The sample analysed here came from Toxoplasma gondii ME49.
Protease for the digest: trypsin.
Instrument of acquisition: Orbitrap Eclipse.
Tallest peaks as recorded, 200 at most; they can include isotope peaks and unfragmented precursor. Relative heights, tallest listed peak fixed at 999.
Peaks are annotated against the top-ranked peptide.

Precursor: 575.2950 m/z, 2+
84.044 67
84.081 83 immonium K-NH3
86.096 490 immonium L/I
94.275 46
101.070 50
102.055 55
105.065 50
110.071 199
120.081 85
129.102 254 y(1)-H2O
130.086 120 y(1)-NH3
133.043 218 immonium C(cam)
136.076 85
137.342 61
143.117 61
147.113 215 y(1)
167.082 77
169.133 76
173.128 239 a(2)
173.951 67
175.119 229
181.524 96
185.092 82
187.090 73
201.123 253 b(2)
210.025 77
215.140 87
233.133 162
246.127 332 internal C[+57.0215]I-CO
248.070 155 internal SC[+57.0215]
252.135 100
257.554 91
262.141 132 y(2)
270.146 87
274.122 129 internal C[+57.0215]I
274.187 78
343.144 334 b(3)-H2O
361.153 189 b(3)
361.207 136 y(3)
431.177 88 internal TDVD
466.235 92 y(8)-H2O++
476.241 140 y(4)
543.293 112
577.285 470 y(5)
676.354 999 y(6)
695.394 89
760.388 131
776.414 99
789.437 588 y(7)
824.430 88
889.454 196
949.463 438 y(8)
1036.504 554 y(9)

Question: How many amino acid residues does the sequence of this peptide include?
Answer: Its length is 10 residues.

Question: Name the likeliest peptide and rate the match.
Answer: {"LSC[+57.0215]IVTDVDK": "99%"}

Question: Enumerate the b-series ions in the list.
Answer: b2 and b3.